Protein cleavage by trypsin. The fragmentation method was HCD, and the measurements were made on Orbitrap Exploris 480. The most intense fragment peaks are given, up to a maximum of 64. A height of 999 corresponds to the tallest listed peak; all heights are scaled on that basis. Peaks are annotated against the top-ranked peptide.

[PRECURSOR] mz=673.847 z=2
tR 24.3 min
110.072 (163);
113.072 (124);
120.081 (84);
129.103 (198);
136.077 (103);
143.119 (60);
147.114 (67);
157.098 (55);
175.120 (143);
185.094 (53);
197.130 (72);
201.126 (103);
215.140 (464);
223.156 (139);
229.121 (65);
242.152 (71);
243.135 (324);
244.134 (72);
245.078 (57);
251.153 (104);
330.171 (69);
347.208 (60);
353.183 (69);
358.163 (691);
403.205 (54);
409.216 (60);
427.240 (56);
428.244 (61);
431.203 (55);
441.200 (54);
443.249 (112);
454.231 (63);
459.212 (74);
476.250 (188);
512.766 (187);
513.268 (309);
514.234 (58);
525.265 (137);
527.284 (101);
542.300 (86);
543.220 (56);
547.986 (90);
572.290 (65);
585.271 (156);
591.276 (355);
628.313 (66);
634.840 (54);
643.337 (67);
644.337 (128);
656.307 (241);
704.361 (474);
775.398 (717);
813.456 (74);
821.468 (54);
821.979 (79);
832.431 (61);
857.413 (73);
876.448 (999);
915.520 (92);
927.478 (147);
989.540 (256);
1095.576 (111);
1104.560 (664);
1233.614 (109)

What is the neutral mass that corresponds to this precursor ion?
Subtract 1.00728 from the m/z and multiply the result by 2: 1345.679 Da.

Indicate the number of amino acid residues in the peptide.
The peptide has 12 residues.

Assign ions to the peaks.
{"175.12": "y1", "347.21": "y3", "476.25": "y4", "591.28": "y5", "704.36": "y6", "775.40": "y7", "876.45": "y8", "989.54": "y9", "1104.56": "y10", "1233.61": "y11", "243.14": "b2", "358.16": "b3", "572.29": "b5", "643.34": "b6", "215.14": "a2", "330.17": "a3", "201.13": "internal-DL-CO", "229.12": "internal-DL", "245.08": "internal-ED", "459.21": "internal-EDLT"}

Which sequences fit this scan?
LEDLTAIDETAR
Confidence: secure
Lower-ranked matches: nothing close